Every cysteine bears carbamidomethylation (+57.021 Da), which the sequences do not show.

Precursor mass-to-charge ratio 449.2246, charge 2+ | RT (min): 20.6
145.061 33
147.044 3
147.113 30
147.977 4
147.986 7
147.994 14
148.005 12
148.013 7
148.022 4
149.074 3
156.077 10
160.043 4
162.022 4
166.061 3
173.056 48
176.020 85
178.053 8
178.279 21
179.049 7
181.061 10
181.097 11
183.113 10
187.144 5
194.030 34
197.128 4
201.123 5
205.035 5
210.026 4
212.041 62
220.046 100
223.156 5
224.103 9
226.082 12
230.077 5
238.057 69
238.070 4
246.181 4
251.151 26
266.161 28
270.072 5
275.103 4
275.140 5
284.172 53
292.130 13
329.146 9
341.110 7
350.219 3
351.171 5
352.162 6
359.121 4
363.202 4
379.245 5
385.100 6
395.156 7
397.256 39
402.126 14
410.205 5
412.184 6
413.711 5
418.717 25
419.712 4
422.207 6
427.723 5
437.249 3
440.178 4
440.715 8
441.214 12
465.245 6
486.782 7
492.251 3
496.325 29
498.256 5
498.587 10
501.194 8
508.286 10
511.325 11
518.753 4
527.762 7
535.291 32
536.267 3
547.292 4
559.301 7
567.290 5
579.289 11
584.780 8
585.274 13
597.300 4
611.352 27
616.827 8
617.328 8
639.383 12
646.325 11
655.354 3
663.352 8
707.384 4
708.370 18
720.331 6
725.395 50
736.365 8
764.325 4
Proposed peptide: (carb)-ENDVLHK
ID confidence: fairly confident, 90%
PTMs: carbamylation on the N-terminus
Precursor error: -0.6 ppm
Cleavages seen: 6 of 6
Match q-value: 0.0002
Protein match: Tyrosine-protein phosphatase non-receptor type 13 (PTPN13, Q12923)
Location: 1073-1079
Organism: Homo sapiens
Order not shown by the fragments: none
Identified fragments:
y(2) 284.172
y(6) 725.395
b(1) 173.056
y(3) 397.256
a(1) 145.061
y(1) 147.113
y(4) 496.325
y(2)-H2O 266.161
y(5) 611.352
y(6)-NH3 708.370
b(3) 402.126
int. NDV 329.146
b(4) 501.194
precursor-NH3 2+ 440.715
int. DVLH 465.245
b(3)-NH3 385.100
b(2)-NH3 270.072
y(3)-H2O 379.245
y(6)-H2O 707.384
y(6) 2+ 363.202
int. VLH 350.219

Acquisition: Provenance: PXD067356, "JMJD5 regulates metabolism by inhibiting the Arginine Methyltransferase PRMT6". Organisms in this study: Homo sapiens and Mus musculus. Sample details: genotype: JMJD5 wild type. The digestion used trypsin. Spectra were acquired by HCD fragmentation; the instrument was Orbitrap Fusion Lumos.